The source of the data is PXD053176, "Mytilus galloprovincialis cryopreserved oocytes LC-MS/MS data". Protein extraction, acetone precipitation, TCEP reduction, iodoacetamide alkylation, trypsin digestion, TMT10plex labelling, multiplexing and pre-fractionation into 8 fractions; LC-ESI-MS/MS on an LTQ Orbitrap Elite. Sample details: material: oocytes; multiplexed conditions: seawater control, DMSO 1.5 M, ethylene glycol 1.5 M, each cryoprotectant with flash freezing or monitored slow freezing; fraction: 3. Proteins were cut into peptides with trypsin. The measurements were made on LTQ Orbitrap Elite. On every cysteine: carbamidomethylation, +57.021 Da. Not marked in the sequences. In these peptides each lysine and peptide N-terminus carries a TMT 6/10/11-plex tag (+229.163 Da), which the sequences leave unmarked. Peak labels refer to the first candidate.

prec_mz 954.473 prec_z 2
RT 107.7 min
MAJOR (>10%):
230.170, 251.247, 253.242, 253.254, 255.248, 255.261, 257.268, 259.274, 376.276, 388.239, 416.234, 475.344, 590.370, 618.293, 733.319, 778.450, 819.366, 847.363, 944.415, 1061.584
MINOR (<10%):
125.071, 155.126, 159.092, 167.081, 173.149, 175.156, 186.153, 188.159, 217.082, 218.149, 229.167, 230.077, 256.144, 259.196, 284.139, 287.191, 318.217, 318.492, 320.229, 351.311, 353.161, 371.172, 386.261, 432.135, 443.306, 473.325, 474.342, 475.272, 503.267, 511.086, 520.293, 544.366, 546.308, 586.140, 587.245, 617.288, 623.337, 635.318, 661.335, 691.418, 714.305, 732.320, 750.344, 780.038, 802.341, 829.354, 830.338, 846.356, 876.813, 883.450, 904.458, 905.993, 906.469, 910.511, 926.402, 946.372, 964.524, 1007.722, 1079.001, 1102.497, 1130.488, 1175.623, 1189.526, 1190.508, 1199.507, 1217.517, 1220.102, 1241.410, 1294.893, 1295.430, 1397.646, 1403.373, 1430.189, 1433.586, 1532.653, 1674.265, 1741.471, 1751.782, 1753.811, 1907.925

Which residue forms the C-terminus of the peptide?
That is lysine (K).

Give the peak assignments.
159.092 W immonium | 230.170 cleaved tag | 259.196 a1 | 287.191 b1 | 353.161 int(PWS-H2O) | 371.172 int(PWS) | 376.276 y1 | 388.239 a2 | 416.234 b2 | 432.135 int(SDDN) | 475.272 a3 | 475.344 y2 | 503.267 b3 | 587.245 int(PWSTN(+0.98)) | 590.370 y3 | 618.293 b4 | 691.418 y4 | 733.319 b5 | 778.450 y5 | 819.366 a6 | 829.354 b6-H2O | 830.338 b6-NH3 | 847.363 b6 | 926.402 b7-H2O | 944.415 b7 | 964.524 y6 | 1061.584 y7 | 1102.497 a8 | 1130.488 b8 | 1175.623 y8 | 1189.526 a9 | 1199.507 b9-H2O | 1217.517 b9 | 1907.925 prec

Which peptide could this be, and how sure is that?
GESDDNPWSTN(+0.98)VK [99%]

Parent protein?
Vitellogenin (MGAL_10B083961, A0A8B6F3S5), residues 130 to 142.

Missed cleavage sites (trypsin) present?
No, none.

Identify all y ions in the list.
y1, y2, y3, y4, y5, y6, y7 and y8.

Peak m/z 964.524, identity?
Identity of m/z 964.524: y6 - the last 6 residues (WSTNVK), charge 1+.